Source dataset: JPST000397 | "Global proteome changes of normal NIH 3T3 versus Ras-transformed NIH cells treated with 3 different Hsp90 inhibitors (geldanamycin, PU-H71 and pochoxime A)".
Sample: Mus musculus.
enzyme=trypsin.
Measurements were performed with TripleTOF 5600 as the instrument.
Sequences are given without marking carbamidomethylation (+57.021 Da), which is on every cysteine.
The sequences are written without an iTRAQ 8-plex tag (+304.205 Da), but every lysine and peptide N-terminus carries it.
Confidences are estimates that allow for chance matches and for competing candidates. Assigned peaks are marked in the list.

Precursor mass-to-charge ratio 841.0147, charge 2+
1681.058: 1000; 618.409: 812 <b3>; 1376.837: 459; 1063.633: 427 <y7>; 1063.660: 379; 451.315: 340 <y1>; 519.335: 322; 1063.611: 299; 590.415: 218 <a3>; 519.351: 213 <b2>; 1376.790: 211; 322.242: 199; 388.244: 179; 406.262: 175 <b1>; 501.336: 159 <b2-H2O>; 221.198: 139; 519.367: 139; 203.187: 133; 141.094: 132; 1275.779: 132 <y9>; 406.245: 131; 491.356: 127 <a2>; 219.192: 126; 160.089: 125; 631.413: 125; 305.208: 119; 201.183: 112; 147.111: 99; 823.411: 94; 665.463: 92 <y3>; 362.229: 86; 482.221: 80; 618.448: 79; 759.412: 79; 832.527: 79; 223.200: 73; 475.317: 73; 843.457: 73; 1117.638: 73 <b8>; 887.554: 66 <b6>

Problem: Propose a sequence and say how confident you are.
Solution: TLVPATETIK
Conf.: confident, 99%
Other contenders: none